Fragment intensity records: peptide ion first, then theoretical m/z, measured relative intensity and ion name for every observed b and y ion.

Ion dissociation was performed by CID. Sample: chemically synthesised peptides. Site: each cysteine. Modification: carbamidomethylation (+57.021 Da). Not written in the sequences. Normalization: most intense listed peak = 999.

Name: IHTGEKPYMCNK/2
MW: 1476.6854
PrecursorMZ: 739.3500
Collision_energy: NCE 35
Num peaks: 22
251.150 478 b2
261.156 42 y2
352.198 169 b3
421.186 113 y3
535.244 28 y8(2+)
538.262 225 b5
552.227 127 y4
563.755 14 y9(2+)
609.276 70 b10(2+)
614.278 478 y10(2+)
666.357 520 b6
682.808 647 y11(2+)
715.290 28 y5
812.343 732 y6
926.473 84 b8
940.438 267 y7
1057.514 169 b9
1069.480 70 y8
1126.502 520 y9
1217.544 98 b10
1227.550 999 y10
1331.587 42 b11

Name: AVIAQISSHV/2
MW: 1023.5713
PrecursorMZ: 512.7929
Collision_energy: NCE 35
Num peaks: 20
171.113 90 b2
255.145 60 y2
284.197 130 b3
335.680 10 y6(2+)
342.177 150 y3
355.234 160 b4
371.198 50 y7(2+)
427.740 579 y8(2+)
429.209 380 y4
454.253 999 b9(2+)
477.274 120 y9(2+)
483.293 300 b5
542.293 230 y5
596.377 280 b6
670.352 270 y6
683.409 160 b7
741.389 390 y7
770.441 40 b8
854.473 410 y8
907.500 170 b9

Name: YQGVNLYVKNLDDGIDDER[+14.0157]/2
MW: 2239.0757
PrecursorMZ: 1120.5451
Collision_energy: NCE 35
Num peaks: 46
318.177 50 y2
433.204 110 y3
448.219 40 b4
531.241 10 y9(2+)
533.290 30 b9(2+)
548.231 80 y4
562.262 20 b5
588.262 150 y10(2+)
590.311 20 b10(2+)
652.310 70 y11(2+)
661.315 80 y5
675.346 90 b6
701.844 40 y12(2+)
704.367 100 b12(2+)
718.337 639 y6
761.880 10 b13(2+)
783.376 390 y13(2+)
790.391 20 b14(2+)
833.364 260 y7
839.918 999 y14(2+)
846.933 30 b15(2+)
896.939 210 y15(2+)
904.447 30 b16(2+)
937.478 170 b8
946.473 40 y16(2+)
948.391 130 y8
961.960 10 b17(2+)
974.984 230 y17(2+)
1026.481 110 b18(2+)
1061.475 140 y9
1065.573 130 b9
1175.517 480 y10
1179.616 40 b10
1292.700 70 b11
1303.612 310 y11
1402.681 260 y12
1407.727 240 b12
1522.754 340 b13
1565.744 180 y13
1579.775 20 b14
1678.828 70 y14
1692.859 10 b15
1792.871 50 y15
1807.886 70 b16
1922.913 130 b17
1948.961 20 y17

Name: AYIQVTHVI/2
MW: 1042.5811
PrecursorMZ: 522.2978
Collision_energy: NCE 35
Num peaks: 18
231.170 140 y2
235.108 589 b2
348.192 360 b3
348.706 70 y6(2+)
368.229 609 y3
405.248 989 y7(2+)
407.216 250 b7(2+)
456.751 460 b8(2+)
469.277 759 y4
476.250 210 b4
486.779 100 y8(2+)
568.345 619 y5
575.319 440 b5
676.366 430 b6
696.404 999 y6
809.488 779 y7
813.425 390 b7
912.494 470 b8